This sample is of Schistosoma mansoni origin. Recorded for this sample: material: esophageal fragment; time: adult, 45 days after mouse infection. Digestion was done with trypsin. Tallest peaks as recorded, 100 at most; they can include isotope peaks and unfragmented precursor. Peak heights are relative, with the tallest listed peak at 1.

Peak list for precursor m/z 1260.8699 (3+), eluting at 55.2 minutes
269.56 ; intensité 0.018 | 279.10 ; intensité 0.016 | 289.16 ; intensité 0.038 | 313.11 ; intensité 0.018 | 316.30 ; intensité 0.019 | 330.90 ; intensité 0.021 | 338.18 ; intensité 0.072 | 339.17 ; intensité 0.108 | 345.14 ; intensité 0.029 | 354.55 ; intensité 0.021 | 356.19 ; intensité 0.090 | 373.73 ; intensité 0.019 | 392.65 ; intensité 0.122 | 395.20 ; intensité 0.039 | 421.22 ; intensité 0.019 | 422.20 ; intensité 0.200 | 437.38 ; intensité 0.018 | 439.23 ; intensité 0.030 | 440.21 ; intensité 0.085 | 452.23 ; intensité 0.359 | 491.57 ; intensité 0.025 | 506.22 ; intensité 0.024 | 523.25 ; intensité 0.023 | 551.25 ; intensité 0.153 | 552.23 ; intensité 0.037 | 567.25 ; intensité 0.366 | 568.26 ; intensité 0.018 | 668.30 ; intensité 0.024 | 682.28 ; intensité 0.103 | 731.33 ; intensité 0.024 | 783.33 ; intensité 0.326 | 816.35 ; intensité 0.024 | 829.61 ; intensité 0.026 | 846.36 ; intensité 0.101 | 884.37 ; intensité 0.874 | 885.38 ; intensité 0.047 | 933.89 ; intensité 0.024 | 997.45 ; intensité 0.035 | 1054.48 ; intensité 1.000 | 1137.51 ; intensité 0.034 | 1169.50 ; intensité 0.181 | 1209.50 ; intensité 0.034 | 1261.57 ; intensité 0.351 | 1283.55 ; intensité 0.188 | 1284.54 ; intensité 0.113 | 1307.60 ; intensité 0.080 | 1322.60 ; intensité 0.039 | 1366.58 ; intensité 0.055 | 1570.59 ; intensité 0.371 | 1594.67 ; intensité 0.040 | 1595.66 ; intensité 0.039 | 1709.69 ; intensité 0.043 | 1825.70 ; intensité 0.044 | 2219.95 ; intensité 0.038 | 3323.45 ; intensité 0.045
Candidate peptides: {"QINTEYDESFLSHTNIDDNNM[+15.9949]NDGITTDDYNR": "90%"}
Formula: C155H230N44O65S
Mass error: +3.0 ppm
Cleavages seen: 11 of 31
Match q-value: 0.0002
Protein: Erythrocyte membrane protein, putative (A0A5K4F7L8)
Position in protein: 1488-1519
Species: Schistosoma mansoni
Interpreted peaks:
279.10,internal YD
289.16,y_2
338.18,b_3-H2O
339.17,b_3-NH3
345.14,internal NTE
356.19,b_3
439.23,b_4-H2O
440.21,b_4-NH3
452.23,y_3
567.25,y_4
568.26,y_4 isotope
682.28,y_5
731.33,b_6-H2O
783.33,y_6
846.36,b_7-H2O
884.37,y_7
885.38,y_7 isotope
997.45,y_8
1054.48,y_9
1169.50,y_10
1209.50,b_10-H2O
1283.55,y_11
1284.54,y_11 isotope
1322.60,b_11-H2O
1366.58,y_12-CH4SO
1594.67,y_14-CH4SO
1595.66,y_14-CH4SO isotope
1709.69,y_15-CH4SO
2219.95,b_19-NH3